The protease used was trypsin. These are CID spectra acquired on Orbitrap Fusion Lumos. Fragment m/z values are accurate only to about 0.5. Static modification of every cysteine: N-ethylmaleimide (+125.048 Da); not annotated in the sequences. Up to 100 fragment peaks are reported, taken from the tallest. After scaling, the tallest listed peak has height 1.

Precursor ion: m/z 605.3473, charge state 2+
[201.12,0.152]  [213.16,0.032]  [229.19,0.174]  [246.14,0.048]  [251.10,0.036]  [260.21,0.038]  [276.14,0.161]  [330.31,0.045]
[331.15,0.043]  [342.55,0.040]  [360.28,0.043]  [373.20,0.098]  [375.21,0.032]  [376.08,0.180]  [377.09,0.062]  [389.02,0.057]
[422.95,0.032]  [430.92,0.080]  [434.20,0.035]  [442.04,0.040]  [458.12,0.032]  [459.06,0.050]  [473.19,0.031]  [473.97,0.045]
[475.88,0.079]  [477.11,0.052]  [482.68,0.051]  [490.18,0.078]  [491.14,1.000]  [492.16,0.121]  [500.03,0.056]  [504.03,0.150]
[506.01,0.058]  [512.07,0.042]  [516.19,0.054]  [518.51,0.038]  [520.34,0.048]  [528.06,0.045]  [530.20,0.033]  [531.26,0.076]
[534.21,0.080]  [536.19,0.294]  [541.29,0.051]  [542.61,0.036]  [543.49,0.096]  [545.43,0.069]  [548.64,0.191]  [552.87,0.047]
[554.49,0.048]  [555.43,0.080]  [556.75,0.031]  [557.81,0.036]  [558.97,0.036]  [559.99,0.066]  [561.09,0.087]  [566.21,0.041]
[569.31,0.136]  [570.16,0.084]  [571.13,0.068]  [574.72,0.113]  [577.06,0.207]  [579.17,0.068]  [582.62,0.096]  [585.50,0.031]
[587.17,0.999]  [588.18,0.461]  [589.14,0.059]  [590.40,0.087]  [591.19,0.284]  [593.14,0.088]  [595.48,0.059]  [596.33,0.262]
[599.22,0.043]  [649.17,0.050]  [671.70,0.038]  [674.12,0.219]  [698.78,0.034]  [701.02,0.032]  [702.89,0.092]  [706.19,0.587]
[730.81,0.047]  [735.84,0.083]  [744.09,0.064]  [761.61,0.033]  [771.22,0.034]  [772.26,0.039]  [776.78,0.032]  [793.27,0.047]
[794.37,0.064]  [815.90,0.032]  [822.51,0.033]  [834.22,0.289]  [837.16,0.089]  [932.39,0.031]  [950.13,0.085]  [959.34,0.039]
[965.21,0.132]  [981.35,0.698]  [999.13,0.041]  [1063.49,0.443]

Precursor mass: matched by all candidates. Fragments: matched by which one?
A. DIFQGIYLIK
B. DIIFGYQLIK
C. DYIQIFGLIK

Choice A (DIFQGIYLIK). Totals of matched b and y ions: 16 for A, 9 for B and 7 for C.

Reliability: 99%
Peak assignments: a2 at 201.12, b2 at 229.19, y3 at 373.20, b3 at 376.08, b3 13C at 377.09, y8^2+ at 491.14, b4 at 504.03, y4 at 536.19, b5 at 561.09, p-18^2+ at 596.33, y5 at 649.17, b6 at 674.12, y6 at 706.19, y7 at 834.22, b7 at 837.16, b8-18 at 932.39, b8 at 950.13, y8 at 981.35, b9 at 1063.49